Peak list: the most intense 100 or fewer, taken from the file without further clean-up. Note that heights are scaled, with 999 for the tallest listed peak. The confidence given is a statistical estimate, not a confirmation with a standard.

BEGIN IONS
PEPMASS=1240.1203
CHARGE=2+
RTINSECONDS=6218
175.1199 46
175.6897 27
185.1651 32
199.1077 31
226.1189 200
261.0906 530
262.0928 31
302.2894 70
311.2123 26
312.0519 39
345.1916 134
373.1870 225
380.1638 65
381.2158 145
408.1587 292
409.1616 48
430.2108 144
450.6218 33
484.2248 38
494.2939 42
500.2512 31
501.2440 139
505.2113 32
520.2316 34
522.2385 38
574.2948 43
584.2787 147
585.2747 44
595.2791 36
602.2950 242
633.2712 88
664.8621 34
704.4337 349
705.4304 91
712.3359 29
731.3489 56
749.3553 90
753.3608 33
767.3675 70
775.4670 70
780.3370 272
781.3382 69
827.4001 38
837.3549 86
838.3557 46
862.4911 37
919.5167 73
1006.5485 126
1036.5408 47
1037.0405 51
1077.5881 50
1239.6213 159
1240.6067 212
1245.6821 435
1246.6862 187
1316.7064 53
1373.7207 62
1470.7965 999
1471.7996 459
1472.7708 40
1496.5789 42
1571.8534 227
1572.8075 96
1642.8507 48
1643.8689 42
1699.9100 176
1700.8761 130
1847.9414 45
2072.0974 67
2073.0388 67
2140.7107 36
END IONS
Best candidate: (ac)-AM(ox)FPQFGATPGAPAASGSAPLLSFK - 99%
Theoretical neutral mass: 2478.2253 Da
Error: +0.3 ppm
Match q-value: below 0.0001
Protein match: Pru domain-containing protein (Esi_0214_0017, D7FRG2)
Organism: Ectocarpus siliculosus
Measured neutral mass: 2478.226 Da
Order not shown by the fragments: A1-M2, P13-A14, P20-L21, S23-K25
Peak annotations:
internal-TP: 199.1077
internal-PQ: 226.1189
b2: 261.0906
b2 isotope: 262.0928
internal-FPQ: 373.1870
a3: 380.1638
y3: 381.2158
b3: 408.1587
b3 isotope: 409.1616
internal-PQFG: 430.2108
y4: 494.2939
internal-PQFGA: 501.2440
b4: 505.2113
internal-PQFGAT: 602.2950
b5: 633.2712
y6: 704.4337
y7: 775.4670
b6: 780.3370
b6 isotope: 781.3382
b7: 837.3549
b7 isotope: 838.3557
y8: 862.4911
y9: 919.5167
y10: 1006.5485
y22²⁺: 1036.5408
y22²⁺ isotope: 1037.0405
y11: 1077.5881
y13: 1245.6821
y13 isotope: 1246.6862
y14: 1316.7064
y15: 1373.7207
y16: 1470.7965
y16 isotope: 1471.7996
y17: 1571.8534
y18: 1642.8507
y19: 1699.9100
y22: 2072.0974

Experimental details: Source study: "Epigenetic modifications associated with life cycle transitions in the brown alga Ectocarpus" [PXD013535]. Sample source (organism): Ectocarpus siliculosus. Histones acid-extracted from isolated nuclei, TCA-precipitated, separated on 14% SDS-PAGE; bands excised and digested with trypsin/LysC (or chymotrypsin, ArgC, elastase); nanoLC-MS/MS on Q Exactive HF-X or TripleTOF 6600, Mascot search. Conditions of this sample: strain: Ec32; material: histones from isolated nuclei; extract: acid-extracted histones, SDS-PAGE gel band, protease digest. Digestion was done with trypsin. The fragmentation method was HCD, and the measurements were made on Q Exactive HF-X.